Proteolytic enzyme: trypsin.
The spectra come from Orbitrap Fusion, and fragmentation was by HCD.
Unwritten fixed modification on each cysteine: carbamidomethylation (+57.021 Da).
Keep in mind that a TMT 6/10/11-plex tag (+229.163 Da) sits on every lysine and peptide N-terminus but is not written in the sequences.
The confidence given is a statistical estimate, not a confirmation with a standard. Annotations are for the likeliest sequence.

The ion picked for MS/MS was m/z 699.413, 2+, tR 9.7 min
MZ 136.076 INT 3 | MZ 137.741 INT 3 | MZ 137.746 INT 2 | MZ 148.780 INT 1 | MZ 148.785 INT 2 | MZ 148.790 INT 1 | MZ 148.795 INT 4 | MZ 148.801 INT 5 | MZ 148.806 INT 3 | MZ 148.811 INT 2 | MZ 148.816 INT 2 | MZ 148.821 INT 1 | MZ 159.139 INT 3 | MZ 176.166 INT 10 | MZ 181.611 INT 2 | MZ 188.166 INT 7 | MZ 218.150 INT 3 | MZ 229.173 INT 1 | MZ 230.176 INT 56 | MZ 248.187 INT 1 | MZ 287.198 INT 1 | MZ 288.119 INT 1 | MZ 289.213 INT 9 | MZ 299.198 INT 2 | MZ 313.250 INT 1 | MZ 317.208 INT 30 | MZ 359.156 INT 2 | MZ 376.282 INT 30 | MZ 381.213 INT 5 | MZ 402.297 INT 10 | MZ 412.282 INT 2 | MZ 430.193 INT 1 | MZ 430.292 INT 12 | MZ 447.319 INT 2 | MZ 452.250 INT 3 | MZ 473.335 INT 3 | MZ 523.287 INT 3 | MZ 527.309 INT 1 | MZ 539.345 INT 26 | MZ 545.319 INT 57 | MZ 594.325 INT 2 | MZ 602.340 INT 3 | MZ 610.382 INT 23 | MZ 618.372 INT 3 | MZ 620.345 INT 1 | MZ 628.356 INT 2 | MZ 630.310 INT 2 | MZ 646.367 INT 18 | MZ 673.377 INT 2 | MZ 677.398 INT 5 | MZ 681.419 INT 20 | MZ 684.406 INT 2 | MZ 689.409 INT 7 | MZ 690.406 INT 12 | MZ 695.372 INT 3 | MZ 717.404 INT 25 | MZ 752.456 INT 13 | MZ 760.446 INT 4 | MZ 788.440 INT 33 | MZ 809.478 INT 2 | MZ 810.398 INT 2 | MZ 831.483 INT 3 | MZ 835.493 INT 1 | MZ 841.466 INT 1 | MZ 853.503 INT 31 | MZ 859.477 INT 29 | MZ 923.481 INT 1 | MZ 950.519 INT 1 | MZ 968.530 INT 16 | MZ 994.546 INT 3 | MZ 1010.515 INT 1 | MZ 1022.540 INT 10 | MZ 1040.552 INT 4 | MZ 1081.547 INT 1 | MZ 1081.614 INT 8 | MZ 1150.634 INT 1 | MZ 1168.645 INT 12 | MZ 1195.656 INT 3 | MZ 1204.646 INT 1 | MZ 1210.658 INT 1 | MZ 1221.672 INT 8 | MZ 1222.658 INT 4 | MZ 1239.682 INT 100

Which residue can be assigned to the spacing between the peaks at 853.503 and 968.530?
Gap of 115.027 observed, consistent with residue mass 115.027 for aspartate (D).

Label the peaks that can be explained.
136.076 is immonium Y, 288.119 is internal DTA, 289.213 is a1+, 317.208 is b1+, 376.282 is y1+, 402.297 is a2+, 412.282 is b2-H2O+, 430.292 is b2+, 527.309 is b3-H2O+, 539.345 is y2+, 545.319 is b3+, 610.382 is y3+, 618.372 is a4+, 628.356 is b4-H2O+, 646.367 is b4+, 681.419 is y4+, 689.409 is a5+, 690.406 is precursor-H2O++, 717.404 is b5+, 752.456 is y5+, 760.446 is a6+, 788.440 is b6+, 831.483 is a7+, 835.493 is y6-H2O+, 841.466 is b7-H2O+, 853.503 is y6+, 859.477 is b7+, 950.519 is y7-H2O+, 968.530 is y7+, 994.546 is a8+, 1022.540 is b8+, 1081.614 is y8+

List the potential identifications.
SIDTAAAYK - very high, 99%

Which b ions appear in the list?
b1, b2, b3, b4, b5, b6, b7 and b8.